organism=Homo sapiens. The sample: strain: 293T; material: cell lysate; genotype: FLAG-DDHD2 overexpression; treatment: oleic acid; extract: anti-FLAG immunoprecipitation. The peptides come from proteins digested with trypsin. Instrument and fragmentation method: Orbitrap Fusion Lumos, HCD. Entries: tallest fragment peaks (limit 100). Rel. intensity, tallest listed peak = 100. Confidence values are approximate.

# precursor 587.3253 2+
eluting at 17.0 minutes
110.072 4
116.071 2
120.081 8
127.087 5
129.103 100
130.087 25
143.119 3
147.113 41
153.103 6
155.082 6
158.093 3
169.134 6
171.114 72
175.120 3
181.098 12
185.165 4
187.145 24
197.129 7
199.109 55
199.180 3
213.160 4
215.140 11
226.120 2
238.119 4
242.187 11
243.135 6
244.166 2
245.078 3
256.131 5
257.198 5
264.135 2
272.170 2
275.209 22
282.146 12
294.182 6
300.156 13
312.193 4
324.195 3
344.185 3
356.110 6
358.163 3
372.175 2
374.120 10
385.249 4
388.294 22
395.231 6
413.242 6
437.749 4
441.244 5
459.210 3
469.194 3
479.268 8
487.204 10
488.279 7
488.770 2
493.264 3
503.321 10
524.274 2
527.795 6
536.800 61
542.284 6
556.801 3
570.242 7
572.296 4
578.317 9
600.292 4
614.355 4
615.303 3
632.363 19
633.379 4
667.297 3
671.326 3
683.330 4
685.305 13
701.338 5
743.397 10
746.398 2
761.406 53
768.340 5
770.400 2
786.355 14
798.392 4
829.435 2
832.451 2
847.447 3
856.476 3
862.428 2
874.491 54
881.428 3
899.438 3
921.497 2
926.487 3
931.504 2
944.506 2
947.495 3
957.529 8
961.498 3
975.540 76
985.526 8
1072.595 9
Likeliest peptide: TPTLEEDLKK
Assignment confidence: very strong, 99%
Mods: none; Elemental formula: C51H88N12O19; Organism: Homo sapiens; Neutral mass: 1172.636 Da; Cleavage: one end was not made by the enzyme
Peak identities: y1 = 147.113, y2 = 275.209, y3 = 388.294, y4 = 503.321, y5 = 632.363, y6 = 761.406, y7 = 874.491, y7++ = 437.749, y8 = 975.540, y9 = 1072.595, y9++ = 536.800, b2 = 199.109, b3 = 300.156, b4 = 413.242, b5 = 542.284, b6 = 671.326, b7 = 786.355, b8 = 899.438, y1-H2O = 129.103, y1-NH3 = 130.087, y2-H2O = 257.198, y5-H2O = 614.355, y6-H2O = 743.397, y7-H2O = 856.476, y8-H2O = 957.529, y8-H2O++ = 479.268, y9-H2O++ = 527.795, b2-H2O = 181.098, b3-H2O = 282.146, b4-H2O = 395.231, b5-H2O = 524.274, b7-H2O = 768.340, b8-H2O = 881.428, a2 = 171.114, a4 = 385.249, p-H2O++ = 578.317, int(TL-CO) = 187.145, int(TL-H2O) = 197.129, int(TL) = 215.140, int(LK) = 242.187, int(LE) = 243.135, int(ED) = 245.078, int(PTL-H2O) = 294.182, int(PTL) = 312.193, int(TLE) = 344.185, int(EED-H2O) = 356.110, int(EDL) = 358.163, int(EED) = 374.120, int(LEED) = 487.204, int(PTLEED) = 685.305